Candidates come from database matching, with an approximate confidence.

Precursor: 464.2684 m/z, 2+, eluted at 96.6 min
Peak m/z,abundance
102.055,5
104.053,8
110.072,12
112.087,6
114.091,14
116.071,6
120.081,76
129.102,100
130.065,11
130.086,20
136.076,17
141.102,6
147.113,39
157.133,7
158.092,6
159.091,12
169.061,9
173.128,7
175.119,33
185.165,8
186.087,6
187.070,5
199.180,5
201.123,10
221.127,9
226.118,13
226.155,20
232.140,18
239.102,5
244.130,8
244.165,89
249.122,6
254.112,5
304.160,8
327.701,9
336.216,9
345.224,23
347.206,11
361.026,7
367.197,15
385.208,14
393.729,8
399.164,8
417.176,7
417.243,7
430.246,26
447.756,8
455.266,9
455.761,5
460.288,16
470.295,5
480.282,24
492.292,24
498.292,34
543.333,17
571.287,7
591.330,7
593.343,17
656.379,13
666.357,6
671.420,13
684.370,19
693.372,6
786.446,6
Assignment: (fo)-IDKIWPK (weak, 45%); or (fo)-LDKIWPK (weak, 45%)
Mass alone cannot separate the I and L versions.
Fragment ions, assuming the first:
114.091 a1
129.102 y1-H2O
130.086 y1-NH3
147.113 y1
159.091 Imm-W
226.155 y2-H2O
239.102 b2-H2O
244.165 y2
327.701 y5-NH3^2
336.216 y5^2
367.197 b3-H2O
385.208 b3
393.729 y6^2
430.246 y3
455.266 precursor-H2O^2
470.295 a4
480.282 b4-H2O
498.292 b4
543.333 y4
656.379 a5
666.357 b5-H2O
671.420 y5
684.370 b5
786.446 y6

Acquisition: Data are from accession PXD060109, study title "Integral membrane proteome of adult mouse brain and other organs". The sample comes from Mus musculus. Conditions of this sample: genotype: wild type; material: forebrain; extract: integral membrane fraction (carbonate-extracted); time: adult. Cleaved with trypsin.